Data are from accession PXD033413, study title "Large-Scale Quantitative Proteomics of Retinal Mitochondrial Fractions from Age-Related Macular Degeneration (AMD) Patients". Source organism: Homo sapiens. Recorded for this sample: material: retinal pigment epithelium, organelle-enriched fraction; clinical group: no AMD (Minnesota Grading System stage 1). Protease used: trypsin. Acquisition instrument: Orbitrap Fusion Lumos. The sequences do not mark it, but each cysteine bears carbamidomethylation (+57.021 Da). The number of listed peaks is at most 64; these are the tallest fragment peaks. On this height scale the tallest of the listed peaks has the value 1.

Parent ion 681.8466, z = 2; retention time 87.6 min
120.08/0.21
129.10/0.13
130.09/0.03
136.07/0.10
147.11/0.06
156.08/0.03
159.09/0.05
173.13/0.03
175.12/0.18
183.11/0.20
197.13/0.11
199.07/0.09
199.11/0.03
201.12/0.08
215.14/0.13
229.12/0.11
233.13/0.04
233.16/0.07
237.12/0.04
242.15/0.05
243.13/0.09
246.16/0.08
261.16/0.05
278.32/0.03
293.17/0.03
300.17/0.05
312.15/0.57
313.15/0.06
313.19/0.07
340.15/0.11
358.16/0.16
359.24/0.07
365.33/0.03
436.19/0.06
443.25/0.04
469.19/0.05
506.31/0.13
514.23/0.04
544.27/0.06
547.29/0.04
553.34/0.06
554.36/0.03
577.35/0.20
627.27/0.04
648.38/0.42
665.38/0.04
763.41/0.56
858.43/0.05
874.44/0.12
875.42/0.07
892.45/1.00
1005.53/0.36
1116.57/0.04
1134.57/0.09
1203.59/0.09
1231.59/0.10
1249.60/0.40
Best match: IS[Formyl]EIEDAAFLAR
Certainty: strong, 90%
Molecular formula: C60H95N15O21; Theoretical neutral mass: 1361.6827 Da; Intensity explained: 66%; Bonds covered: 11 of 11; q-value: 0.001; Measured neutral mass: 1361.679 Da; Residues the ladder does not order: none
Matched peaks: 120.08 -> imm. F, 175.12 -> y1, 201.12 -> a2, 215.14 -> int(EI-28), 229.12 -> b2, 233.16 -> int(FL-28), 243.13 -> int(EI), 246.16 -> y2, 261.16 -> int(FL), 340.15 -> b3-18, 358.16 -> b3, 359.24 -> y3, 506.31 -> y4, 577.35 -> y5, 648.38 -> y6, 763.41 -> y7, 874.44 -> y8-18, 875.42 -> y8-17, 892.45 -> y8, 1005.53 -> y9, 1116.57 -> y10-18, 1134.57 -> y10, 1231.59 -> y11-18, 1249.60 -> y11